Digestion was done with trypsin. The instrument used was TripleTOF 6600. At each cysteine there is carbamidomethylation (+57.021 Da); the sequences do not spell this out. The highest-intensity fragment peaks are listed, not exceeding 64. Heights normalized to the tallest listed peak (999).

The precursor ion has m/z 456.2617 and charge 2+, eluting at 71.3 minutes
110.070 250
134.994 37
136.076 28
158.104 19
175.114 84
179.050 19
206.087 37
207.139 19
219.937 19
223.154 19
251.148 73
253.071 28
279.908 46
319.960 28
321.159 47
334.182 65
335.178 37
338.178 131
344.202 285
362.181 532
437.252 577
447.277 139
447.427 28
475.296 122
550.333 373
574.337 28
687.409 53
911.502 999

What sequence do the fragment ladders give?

The neutral mass of the precursor (m/z 456.2617, 2+) is 910.509 Da.

y ions in order from the C-terminus, measured from water plus a proton (19.018):
y1 175.114: +156.096 = R
y2 338.178: +163.064 = Y
y3 437.252: +99.074 = V
y4 550.333: +113.081 = L/I
y5 687.409: +137.076 = H
What is left from the last y ion to MH+: 224.11 = a mass that would fit H + S

We read the b series from the N-terminus, starting from a proton (1.007):
b? 362.181: +361.174 = a gap of unknown composition
b? 574.337: +212.156 = a mass that would fit L/I + V
Final b -> MH+ less water: 319.17 = a mass that would fit R + Y

Combined: (224.11 Da)HLVYR. These steps give only the mass of each gap. Each L may be isoleucine.

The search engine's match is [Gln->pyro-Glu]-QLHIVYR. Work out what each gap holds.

224.11 Da is [Gln->pyro-Glu]-QL, whose residues add up to 224.116.
Its calculated mass is 910.502 Da, and the precursor gives 910.509.

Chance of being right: 0.99
Annotation: 110.070 = imm H, 136.076 = imm Y, 175.114 = y1, 223.154 = internal LH-CO, 251.148 = internal LH, 321.159 = y2-NH3, 334.182 = a3, 338.178 = y2, 344.202 = y5++, 362.181 = b3, 437.252 = y3, 550.333 = y4, 574.337 = b5, 687.409 = y5, 911.502 = precursor